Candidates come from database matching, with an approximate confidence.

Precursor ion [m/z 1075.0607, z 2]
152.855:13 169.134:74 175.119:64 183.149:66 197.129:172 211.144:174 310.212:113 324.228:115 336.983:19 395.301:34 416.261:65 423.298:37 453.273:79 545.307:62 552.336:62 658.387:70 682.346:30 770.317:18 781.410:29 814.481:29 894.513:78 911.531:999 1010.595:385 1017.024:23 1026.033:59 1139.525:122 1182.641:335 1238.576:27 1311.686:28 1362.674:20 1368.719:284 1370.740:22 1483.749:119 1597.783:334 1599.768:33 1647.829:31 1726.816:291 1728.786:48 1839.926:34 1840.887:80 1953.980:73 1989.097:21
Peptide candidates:
* VPLLENDGEGDVPGVLEQLR [0.99]
PTMs: none; Chemical formula: C93H153N25O33; Precursor mass error: +0.3 ppm; Bond coverage: 15 of 19; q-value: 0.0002; From protein: Exportin-2 (LOC113494292, A0A7E5VJ98); Protein positions: 251-270; Organism: Trichoplusia ni; Measured neutral mass: 2148.107 Da; Order not shown by the fragments: V1-P2, G10-D11, G14-V15, Q18-L19
Ion assignments:
175.12	y1
416.26	y3
545.31	y4
658.39	y5
814.48	y7
911.53	y8
1010.60	y9
1182.64	y11
1311.69	y12
1368.72	y13
1483.75	y14
1597.78	y15
1726.82	y16
1839.93	y17
197.13	b2
310.21	b3
423.30	b4
552.34	b5
781.41	b7
1139.53	b11
1238.58	b12
894.51	y8-NH3
1017.02	y19-NH3++
169.13	a2
395.30	a4
183.15	internal PL-CO
211.14	internal PL
324.23	internal PLL
453.27	internal PLLE
682.35	internal PLLEND

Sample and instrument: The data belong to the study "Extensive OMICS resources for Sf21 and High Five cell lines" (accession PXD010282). The study covers Spodoptera frugiperda and Trichoplusia ni. Recorded for this sample: strain: High Five; material: cells; extract: tryptic peptides, high pH reversed-phase prefractionated; method: MaxQuant Andromeda peak list, HCD FTMS. The protease here was trypsin. Fragment peaks have been charge-reduced to 1+ wherever their charge could be determined.